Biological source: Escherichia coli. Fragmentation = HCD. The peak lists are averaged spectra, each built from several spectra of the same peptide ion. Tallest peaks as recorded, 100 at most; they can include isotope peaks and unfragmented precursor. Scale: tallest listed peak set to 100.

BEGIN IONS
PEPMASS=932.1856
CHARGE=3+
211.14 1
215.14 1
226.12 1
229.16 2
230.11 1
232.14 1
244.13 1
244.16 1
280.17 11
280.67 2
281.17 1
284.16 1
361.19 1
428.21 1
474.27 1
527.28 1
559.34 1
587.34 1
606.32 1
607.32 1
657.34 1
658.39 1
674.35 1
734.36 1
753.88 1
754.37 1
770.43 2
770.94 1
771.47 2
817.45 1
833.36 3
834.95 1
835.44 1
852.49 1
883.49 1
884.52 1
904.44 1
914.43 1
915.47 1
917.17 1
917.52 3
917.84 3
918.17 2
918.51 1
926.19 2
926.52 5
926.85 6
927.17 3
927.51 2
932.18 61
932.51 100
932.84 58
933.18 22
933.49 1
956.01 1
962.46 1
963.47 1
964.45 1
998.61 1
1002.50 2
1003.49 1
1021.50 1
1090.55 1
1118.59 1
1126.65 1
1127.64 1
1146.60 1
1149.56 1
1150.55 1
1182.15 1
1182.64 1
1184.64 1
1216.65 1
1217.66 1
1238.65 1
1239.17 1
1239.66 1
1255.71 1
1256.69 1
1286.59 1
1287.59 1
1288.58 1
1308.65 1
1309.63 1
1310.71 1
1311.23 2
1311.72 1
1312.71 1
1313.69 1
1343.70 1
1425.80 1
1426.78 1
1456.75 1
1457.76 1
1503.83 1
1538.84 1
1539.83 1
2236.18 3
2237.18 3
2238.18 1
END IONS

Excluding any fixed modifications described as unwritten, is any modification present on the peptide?
Modifications to report: none.

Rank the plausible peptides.
TTVIALREIEEGLINNQILDVRER [confident]

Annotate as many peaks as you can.
280.17 [y4(2+)], 280.67 [y4(2+)+i], 281.17 [y4(2+)+2i], 284.16 [b3-H2O], 559.34 [y4], 657.34 [y5-NH3], 674.35 [y5], 770.43 [y13(2+)], 770.94 [y13(2+)+i], 834.95 [y14(2+)], 883.49 [y7-NH3], 884.52 [b8], 926.19 [p-H2O(3+)], 926.52 [p-NH3(3+)], 926.85 [p-NH3(3+)+i], 927.17 [p-NH3(3+)+2i], 927.51 [p-NH3(3+)+3i], 932.18 [p(3+)], 932.51 [p(3+)+i], 932.84 [p(3+)+2i], 933.18 [p(3+)+3i], 956.01 [y16(2+)], 1118.59 [b20(2+)], 1126.65 [b10], 1146.60 [y19-NH3(2+)], 1182.15 [y20-NH3(2+)], 1238.65 [b11-NH3], 1239.66 [b11-NH3+i], 1255.71 [b11], 1256.69 [y10], 1310.71 [b23(2+)], 1311.23 [b23(2+)+i], 1311.72 [b23(2+)+2i], 1312.71 [b12], 1425.80 [b13], 1538.84 [b14], 1539.83 [b14+i], 2236.18 [b20], 2237.18 [b20+i], 2238.18 [b20+2i]

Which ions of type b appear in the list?
b8, b10, b11, b12, b13, b14, b20 and b23.

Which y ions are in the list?
y4, y5, y10, y13, y14 and y16.

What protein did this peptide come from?
DNA-directed RNA polymerase subunit omega (rpoZ, P0A800), residues 46 to 69.

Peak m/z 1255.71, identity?
It is b11 at m/z 1255.71: the first 11 residues (TTVIALREIEE), charge 1+.